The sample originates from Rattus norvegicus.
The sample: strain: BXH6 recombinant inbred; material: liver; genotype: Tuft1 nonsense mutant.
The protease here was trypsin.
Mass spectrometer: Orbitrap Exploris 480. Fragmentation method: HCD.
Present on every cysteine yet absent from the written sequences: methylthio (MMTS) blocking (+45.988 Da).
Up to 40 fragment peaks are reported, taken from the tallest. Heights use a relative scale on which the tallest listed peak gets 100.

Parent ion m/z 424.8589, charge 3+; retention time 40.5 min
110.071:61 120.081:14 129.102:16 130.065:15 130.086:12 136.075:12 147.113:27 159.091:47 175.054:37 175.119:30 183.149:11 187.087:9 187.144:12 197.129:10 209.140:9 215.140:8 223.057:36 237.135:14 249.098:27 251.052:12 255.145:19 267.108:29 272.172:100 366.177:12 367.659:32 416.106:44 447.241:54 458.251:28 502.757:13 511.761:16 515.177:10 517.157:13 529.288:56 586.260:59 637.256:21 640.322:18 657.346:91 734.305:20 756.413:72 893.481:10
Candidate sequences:
1. TCEHVQAWPR: 99%
Mods: only the fixed ones; Elemental formula: C54H81N17O15S2; Matched intensity: 78%; Bonds covered: 9 of 9; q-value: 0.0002; Observed mass: 1271.555 Da
Assigned peaks: 175.119 -> y1; 272.172 -> y2; 458.251 -> y3; 529.288 -> y4; 657.346 -> y5; 756.413 -> y6; 893.481 -> y7; 447.241 -> y7(2+); 511.761 -> y8(2+); 586.260 -> y9(2+); 251.052 -> b2; 517.157 -> b4; 255.145 -> y2-NH3; 640.322 -> y5-NH3; 502.757 -> y8-H2O(2+); 223.057 -> a2; 209.140 -> int HV-CO; 237.135 -> int HV; 249.098 -> int EH-H2O; 267.108 -> int EH; 366.177 -> int EHV; 416.106 -> int CEH; 515.177 -> int CEHV; 110.071 -> immonium H; 159.091 -> immonium W